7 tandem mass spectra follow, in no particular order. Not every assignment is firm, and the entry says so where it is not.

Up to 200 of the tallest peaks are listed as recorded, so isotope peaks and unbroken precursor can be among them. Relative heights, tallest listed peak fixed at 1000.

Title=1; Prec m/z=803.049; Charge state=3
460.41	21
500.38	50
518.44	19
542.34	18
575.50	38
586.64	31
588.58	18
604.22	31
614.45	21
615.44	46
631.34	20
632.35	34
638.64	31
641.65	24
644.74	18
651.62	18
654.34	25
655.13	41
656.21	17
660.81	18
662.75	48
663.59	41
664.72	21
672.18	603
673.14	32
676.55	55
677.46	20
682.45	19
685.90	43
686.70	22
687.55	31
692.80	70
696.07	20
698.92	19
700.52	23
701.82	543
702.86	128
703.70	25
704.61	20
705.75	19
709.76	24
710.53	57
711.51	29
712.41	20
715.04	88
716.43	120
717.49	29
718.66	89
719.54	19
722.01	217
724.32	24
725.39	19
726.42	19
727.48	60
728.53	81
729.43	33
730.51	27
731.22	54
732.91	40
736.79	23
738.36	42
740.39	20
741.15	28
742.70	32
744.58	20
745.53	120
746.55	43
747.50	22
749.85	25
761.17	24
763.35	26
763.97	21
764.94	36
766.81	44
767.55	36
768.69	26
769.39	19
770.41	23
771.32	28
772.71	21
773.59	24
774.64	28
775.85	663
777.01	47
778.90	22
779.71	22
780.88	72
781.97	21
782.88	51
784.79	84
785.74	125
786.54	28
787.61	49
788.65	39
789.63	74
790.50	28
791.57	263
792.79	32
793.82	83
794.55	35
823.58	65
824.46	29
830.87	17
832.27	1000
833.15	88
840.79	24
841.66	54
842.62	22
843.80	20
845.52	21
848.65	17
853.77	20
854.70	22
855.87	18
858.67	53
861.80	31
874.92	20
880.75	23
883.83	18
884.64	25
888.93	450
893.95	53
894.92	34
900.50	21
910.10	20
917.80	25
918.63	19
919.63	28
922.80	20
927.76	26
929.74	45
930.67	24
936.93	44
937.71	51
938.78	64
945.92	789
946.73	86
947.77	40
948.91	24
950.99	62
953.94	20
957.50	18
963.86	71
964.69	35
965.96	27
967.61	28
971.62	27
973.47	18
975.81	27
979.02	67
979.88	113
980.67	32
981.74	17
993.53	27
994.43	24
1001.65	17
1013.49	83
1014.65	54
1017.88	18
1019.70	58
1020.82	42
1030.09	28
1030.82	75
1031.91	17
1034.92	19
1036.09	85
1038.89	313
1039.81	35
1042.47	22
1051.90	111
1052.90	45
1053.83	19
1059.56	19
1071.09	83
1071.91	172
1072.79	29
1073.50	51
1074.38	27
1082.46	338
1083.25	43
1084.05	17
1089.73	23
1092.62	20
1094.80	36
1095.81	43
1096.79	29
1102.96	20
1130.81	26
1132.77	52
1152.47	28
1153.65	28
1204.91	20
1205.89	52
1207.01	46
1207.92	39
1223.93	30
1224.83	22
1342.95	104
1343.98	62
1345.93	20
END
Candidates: {"DESWNLLNQDSAFVFVNHGSK": "65%", "another sequence or form": "35%"}
Neutral mass: 2406.125 Da
Matched peaks: 718.66 y13^2+, 722.01 y19^3+, 745.53 b6, 746.55 b6 iso1, 775.85 y14^2+, 832.27 y15^2+, 888.93 y16^2+, 945.92 y17^2+, 1038.89 y18^2+, 1082.46 y19^2+ or b9-18

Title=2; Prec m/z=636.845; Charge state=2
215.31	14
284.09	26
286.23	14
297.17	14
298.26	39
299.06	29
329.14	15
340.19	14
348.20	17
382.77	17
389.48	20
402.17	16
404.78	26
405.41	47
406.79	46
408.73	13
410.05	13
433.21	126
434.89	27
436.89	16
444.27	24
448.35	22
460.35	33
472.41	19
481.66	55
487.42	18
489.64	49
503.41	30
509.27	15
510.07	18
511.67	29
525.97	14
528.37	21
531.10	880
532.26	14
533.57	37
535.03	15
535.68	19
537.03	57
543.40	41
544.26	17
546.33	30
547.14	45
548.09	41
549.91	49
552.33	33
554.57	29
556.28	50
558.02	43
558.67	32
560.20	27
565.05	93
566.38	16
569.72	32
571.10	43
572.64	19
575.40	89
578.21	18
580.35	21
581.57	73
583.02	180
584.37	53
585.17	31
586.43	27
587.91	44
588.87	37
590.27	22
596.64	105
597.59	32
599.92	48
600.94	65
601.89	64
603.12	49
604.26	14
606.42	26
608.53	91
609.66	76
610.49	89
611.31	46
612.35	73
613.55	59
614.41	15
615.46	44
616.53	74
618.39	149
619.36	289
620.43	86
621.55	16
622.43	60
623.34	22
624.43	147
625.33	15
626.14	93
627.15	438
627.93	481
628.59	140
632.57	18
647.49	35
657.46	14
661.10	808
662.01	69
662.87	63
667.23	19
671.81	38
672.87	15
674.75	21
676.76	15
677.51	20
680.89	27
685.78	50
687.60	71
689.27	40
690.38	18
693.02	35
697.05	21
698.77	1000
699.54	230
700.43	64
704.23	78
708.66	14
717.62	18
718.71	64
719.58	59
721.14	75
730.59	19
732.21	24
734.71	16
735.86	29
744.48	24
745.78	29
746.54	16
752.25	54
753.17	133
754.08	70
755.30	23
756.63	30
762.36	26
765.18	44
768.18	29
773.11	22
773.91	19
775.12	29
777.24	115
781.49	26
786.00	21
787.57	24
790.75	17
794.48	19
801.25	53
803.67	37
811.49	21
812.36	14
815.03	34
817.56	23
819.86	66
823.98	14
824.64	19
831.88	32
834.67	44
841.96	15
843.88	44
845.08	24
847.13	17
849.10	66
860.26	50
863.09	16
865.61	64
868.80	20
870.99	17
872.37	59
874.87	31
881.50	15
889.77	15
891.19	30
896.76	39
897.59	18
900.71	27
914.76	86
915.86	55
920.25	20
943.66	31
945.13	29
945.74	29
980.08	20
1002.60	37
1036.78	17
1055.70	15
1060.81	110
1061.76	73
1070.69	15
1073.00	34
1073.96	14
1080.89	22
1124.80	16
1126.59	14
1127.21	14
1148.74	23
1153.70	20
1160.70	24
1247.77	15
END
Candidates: unidentified
Neutral mass: 1271.675 Da

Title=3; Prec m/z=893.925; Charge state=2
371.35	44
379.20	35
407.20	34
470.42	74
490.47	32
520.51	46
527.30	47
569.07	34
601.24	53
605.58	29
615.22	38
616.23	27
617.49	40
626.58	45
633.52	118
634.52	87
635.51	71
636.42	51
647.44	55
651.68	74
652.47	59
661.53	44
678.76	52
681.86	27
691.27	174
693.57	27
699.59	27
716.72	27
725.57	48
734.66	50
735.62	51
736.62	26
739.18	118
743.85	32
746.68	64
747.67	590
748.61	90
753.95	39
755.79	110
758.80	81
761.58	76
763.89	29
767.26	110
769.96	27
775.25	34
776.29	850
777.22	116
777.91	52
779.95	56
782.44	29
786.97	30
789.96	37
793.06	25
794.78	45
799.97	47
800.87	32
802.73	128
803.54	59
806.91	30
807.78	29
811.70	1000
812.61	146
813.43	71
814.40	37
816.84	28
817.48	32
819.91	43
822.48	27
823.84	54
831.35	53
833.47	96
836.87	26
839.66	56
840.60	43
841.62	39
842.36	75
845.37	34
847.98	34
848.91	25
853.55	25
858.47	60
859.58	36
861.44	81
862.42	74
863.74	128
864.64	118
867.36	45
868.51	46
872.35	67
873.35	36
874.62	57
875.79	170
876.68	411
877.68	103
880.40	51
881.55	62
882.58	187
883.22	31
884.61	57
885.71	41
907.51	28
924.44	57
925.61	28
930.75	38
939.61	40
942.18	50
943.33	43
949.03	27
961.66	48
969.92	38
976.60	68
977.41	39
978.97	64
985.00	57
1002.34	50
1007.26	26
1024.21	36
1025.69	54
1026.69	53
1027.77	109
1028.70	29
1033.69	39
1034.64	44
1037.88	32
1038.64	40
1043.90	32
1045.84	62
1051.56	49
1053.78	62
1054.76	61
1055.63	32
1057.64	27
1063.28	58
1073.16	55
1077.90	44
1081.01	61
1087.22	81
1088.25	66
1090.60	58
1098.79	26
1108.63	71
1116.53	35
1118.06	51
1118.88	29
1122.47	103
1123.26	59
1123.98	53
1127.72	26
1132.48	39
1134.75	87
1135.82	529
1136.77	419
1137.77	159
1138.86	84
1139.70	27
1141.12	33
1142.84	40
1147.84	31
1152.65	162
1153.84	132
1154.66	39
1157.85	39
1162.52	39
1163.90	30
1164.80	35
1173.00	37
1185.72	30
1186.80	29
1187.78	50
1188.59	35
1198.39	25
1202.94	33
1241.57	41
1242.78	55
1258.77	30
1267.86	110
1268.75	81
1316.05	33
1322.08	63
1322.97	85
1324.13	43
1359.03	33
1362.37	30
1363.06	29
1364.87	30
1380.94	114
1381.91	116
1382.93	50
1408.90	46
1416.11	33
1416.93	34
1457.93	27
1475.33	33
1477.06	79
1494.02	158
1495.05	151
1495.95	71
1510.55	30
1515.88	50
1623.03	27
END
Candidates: not identified
Neutral mass: 1785.835 Da

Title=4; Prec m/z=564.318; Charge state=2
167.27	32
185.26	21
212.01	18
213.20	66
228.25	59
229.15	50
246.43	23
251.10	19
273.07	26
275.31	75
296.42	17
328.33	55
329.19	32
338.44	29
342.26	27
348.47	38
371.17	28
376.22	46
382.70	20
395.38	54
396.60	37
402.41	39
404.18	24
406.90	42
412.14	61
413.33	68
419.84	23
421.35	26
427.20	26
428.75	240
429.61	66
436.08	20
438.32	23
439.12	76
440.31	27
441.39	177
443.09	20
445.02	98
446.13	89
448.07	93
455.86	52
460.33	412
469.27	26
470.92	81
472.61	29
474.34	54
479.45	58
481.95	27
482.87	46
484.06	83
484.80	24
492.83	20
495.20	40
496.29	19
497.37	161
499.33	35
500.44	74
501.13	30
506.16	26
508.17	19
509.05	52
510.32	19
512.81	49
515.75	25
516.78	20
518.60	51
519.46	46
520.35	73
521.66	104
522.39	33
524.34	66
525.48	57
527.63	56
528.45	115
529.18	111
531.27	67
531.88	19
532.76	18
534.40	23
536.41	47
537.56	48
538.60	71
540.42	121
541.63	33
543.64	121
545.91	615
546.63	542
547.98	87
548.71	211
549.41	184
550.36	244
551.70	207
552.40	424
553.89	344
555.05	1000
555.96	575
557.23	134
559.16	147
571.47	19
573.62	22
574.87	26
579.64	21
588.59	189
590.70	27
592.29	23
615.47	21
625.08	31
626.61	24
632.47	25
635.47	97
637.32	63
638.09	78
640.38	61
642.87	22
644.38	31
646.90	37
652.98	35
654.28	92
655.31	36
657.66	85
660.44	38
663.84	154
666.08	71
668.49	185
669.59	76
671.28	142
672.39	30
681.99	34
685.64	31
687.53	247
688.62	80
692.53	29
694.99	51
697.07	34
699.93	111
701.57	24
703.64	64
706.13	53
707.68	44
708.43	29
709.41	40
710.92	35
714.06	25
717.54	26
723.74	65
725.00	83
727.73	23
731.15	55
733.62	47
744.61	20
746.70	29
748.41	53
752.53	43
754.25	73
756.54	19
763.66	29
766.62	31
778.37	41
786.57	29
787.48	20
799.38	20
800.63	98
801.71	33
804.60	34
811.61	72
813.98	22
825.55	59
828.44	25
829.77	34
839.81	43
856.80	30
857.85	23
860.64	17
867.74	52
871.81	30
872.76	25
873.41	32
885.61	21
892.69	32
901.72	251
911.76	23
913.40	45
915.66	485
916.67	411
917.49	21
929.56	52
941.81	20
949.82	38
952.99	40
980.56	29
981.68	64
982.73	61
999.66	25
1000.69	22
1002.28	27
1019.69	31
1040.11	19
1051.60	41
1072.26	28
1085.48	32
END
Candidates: not identified
Neutral mass: 1126.621 Da

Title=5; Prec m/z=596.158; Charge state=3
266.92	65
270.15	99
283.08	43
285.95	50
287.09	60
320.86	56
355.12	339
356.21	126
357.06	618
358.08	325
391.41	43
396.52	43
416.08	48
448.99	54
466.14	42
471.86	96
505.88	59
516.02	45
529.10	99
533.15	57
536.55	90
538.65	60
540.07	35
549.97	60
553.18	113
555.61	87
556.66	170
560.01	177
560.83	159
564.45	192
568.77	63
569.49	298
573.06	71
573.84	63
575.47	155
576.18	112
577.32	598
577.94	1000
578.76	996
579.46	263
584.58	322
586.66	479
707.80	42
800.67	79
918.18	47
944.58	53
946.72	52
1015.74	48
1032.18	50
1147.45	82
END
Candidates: unassigned
Neutral mass: 1785.452 Da

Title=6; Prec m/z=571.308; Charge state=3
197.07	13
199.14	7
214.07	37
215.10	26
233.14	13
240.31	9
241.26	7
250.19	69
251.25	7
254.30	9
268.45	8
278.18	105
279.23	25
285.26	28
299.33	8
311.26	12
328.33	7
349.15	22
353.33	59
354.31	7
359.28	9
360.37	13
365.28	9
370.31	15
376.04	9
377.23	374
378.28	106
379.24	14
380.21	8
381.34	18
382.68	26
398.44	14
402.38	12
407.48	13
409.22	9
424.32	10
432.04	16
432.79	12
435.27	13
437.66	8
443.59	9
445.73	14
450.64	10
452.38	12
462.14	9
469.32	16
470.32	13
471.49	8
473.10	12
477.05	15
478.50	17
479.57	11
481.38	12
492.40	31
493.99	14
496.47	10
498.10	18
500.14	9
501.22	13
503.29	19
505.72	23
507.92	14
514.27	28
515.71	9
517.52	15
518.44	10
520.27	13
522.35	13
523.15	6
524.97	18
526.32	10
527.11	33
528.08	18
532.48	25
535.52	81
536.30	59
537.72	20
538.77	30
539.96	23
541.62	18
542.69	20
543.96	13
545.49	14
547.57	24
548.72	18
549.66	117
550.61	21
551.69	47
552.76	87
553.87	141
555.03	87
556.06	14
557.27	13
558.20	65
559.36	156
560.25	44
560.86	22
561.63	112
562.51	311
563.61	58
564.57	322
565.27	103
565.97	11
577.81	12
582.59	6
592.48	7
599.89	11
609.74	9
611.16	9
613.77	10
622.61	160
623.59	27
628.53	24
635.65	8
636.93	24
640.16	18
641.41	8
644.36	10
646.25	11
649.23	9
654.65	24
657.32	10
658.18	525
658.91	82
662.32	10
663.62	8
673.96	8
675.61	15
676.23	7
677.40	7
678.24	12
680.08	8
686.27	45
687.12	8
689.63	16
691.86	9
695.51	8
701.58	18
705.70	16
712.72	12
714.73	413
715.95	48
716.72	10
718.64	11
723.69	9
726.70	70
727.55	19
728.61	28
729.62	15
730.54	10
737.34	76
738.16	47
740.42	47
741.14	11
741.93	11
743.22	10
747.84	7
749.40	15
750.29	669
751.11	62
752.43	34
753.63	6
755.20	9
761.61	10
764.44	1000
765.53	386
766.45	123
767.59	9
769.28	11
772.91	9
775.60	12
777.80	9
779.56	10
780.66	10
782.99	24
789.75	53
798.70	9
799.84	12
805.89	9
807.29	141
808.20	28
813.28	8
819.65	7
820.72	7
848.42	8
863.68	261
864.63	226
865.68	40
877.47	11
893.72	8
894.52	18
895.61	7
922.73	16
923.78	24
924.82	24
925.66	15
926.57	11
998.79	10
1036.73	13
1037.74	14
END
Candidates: {"VNAIAPGPIKDTPGM[Oxidation]SK": "70%", "another sequence or form": "30%"}
Neutral mass: 1710.902 Da
Matched peaks: 214.07 b2, 285.26 b3, 622.61 y12^2+, 658.18 y13^2+, 714.73 y14^2+, 750.29 y15^2+, 807.29 y16^2+

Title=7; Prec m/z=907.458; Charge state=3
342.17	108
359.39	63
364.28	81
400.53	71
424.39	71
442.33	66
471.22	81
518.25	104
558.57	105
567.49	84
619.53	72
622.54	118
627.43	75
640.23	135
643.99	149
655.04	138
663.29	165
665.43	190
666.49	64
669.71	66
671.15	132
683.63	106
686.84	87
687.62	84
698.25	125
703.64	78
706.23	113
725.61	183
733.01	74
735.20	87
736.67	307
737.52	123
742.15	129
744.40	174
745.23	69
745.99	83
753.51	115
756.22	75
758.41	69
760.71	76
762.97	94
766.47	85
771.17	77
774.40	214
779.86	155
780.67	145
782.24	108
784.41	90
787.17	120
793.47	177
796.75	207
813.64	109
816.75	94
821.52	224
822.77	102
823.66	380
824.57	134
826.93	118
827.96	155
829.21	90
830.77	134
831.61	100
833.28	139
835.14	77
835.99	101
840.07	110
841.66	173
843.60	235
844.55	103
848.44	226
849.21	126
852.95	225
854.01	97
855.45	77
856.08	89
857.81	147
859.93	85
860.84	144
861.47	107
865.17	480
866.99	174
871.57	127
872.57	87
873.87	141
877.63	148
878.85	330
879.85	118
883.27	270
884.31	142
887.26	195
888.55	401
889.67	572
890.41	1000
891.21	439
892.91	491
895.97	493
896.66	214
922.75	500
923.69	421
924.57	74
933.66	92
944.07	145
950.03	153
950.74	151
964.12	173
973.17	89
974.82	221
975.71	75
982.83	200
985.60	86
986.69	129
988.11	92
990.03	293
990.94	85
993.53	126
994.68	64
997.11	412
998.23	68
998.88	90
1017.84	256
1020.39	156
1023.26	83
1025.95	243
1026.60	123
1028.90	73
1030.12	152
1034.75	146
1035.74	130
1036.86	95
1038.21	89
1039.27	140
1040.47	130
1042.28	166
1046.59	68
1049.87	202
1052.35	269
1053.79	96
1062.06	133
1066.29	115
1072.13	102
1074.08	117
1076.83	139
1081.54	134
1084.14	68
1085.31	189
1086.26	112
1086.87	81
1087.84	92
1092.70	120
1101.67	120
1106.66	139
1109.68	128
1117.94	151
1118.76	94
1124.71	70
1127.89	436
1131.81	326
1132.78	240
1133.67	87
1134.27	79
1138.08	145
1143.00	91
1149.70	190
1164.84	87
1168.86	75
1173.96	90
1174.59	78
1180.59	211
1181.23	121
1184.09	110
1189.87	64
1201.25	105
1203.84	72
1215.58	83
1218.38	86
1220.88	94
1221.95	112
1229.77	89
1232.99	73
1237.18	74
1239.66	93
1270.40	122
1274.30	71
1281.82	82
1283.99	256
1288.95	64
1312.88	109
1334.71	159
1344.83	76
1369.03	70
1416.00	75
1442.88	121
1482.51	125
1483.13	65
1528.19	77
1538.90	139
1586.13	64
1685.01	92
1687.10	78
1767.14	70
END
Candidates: {"VDANLSAAGLPQTNFDAIVSADVFER": "45%", "another sequence or form": "55%"}
Neutral mass: 2719.352 Da
Matched peaks: 400.53 b4, 665.43 y5, 666.49 y5 iso1, 736.67 y6, 737.52 y6 iso1, 823.66 y7, 824.57 y7 iso1, 843.60 b17^2+, 922.75 y8, 1025.95 y19^2+, 1028.90 b21^2+, 1106.66 y10, 1203.84 y11-18, 1218.38 y23^2+, 1221.95 y11, 1369.03 y12

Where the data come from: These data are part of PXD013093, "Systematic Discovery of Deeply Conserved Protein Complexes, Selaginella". Material from Selaginella moellendorffii was analysed. Protease used: trypsin. Instrument | Orbitrap Fusion Lumos. Low-resolution MS/MS; allow 0.5 m/z on fragment masses.